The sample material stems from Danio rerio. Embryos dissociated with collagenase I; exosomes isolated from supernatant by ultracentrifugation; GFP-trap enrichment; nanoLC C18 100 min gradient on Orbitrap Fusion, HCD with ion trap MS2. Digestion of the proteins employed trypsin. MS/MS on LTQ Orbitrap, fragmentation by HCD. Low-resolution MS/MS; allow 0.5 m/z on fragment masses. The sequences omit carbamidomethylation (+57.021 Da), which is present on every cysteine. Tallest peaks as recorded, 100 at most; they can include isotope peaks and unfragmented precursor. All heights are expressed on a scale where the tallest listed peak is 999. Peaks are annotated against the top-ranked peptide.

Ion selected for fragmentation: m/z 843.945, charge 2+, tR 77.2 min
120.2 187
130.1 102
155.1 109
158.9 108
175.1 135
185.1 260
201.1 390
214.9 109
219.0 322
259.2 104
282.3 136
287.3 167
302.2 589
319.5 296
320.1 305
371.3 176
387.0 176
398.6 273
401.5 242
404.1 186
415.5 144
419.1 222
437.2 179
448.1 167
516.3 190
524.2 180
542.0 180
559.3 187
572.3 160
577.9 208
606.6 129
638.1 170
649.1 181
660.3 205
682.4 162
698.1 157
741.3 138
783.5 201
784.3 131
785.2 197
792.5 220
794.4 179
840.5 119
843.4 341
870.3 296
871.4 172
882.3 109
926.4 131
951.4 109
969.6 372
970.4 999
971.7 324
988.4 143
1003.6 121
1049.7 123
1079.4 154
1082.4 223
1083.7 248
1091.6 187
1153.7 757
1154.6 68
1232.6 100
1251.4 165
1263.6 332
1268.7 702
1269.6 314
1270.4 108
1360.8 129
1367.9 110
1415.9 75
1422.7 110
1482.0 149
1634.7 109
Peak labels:
y(11) 1153.7
y(12) 1268.7
b(3)-H2O 302.2
b(2)-H2O 201.1
y(9) 969.6
b(2) 219.0
y(12) iso1 1269.6
b(3) 320.1
y(8) 870.3
y(10) 1082.4
b(4) 419.1
y(7) 783.5
b(5)-H2O 516.3
imm. F 120.2
y(5) 559.3
y(10) 2+ 542.0
y(8) iso1 871.4
y(1) 175.1
y(13) 1367.9
y(9)-H2O 951.4
y(11) iso1 1154.6
Possible identities:
* AFTVDALVSSHPLSSR	confident
Source protein: Aminopeptidase (anpepla, A0A8M1QVB8)
Position in protein: 439-454
Taxon: Danio rerio
Precursor neutral mass: 1685.875 Da